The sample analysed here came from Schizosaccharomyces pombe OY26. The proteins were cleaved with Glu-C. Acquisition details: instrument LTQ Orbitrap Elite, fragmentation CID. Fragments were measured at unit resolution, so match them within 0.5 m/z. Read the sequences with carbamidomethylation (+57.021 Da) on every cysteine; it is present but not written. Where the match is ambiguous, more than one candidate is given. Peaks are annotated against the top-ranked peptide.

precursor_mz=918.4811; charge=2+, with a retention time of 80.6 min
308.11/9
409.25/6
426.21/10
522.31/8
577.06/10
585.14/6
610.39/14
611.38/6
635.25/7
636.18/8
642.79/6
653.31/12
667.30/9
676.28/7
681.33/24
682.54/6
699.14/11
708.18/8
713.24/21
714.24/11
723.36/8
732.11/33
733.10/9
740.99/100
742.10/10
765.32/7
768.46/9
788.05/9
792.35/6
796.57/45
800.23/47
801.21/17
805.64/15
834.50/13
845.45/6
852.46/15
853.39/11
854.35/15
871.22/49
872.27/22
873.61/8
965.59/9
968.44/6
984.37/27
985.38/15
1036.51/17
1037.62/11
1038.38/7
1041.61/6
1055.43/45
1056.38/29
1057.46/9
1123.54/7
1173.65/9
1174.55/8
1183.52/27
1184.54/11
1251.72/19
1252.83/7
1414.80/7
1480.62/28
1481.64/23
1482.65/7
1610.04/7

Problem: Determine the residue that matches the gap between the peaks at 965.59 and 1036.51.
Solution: The peaks are 70.92 apart, matching alanine (A) with residue mass 71.04.

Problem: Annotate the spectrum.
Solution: 308.11 is y2+; 522.31 is b5-H2O+; 585.14 is y4+; 635.25 is b6-H2O+; 653.31 is b6+; 713.24 is y5+; 714.24 is y5+ isotope; 740.99 is y13++; 796.57 is y14-H2O++; 800.23 is y6+; 801.21 is y6+ isotope; 805.64 is y14++; 834.50 is b8-H2O+; 852.46 is b8+; 854.35 is y7-NH3+; 871.22 is y7+; 872.27 is y7+ isotope; 965.59 is b9+; 984.37 is y8+; 985.38 is y8+ isotope; 1036.51 is b10+; 1037.62 is b10+ isotope; 1055.43 is y9+; 1056.38 is y9+ isotope; 1123.54 is b11+; 1183.52 is y10+; 1184.54 is y10+ isotope; 1251.72 is b12+; 1252.83 is b12+ isotope; 1414.80 is b13+; 1480.62 is y13+; 1481.64 is y13+ isotope

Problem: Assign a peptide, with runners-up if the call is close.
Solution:
1) IIEPSLKALASKYNCE | confident, 99%

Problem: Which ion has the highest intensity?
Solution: The peak at m/z 740.99 is assigned to y13++, which represents the last 13 residues (PSLKALASKYNCE), charge 2+.

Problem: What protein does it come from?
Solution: Ubiquitin-ribosomal protein eL40A fusion protein (ubi1, P0CH06), residues 77 to 92.

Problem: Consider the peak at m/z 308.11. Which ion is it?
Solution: The m/z 308.11 peak is y2+, meaning the last 2 residues (CE), charge 1+.

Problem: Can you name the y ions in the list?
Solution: y2, y4, y5, y6, y7, y8, y9, y10, y13 and y14.